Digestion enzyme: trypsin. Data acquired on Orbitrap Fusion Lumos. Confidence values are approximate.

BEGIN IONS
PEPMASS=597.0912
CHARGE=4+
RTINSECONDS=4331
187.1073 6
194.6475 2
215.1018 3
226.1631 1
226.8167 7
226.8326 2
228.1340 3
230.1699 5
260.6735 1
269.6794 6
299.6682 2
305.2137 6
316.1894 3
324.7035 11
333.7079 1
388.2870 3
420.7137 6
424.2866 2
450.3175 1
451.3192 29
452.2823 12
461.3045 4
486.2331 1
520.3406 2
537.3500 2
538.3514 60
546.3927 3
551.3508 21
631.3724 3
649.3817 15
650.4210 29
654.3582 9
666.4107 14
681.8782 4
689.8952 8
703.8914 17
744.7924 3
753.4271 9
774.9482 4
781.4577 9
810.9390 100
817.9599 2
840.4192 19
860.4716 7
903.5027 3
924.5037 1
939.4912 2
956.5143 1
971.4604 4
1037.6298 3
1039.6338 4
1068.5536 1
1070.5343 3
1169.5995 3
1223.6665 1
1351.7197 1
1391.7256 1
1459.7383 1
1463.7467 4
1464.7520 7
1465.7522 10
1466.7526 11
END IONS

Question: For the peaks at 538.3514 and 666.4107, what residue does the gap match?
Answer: The gap amounts to 128.0593; the matching residue is glutamine (Q) at residue mass 128.0586.

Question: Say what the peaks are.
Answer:
y1	451.3192
y1(2+)	226.1631
y2	538.3514
y2(2+)	269.6794
y3	666.4107
y3(2+)	333.7079
b1	452.2823
b2	551.3508
b3	650.4210
b4	781.4577
b9(2+)	654.3582
b10(2+)	703.8914
b11(2+)	753.4271
b12(2+)	810.9390
b13(2+)	860.4716
b14(2+)	924.5037
y2-H2O	520.3406
y2-H2O(2+)	260.6735
y3-NH3	649.3817
y3-H2O(2+)	324.7035
a1	424.2866
VD-CO internal	187.1073
VD internal	215.1018
VQ internal	228.1340
whole tag	305.2137

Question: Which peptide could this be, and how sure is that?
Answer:
1. [TMTpro]-FVVMPGRDTVVDVQSK[TMTpro], secure

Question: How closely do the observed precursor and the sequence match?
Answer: The m/z calculates to 597.0919, so the error is -1.1 ppm.

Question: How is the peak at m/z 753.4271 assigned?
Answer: The peak at m/z 753.4271 comes from b11(2+), that is, the first 11 residues (FVVMPGRDTVV), charge 2+.

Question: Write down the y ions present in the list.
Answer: y1, y2 and y3.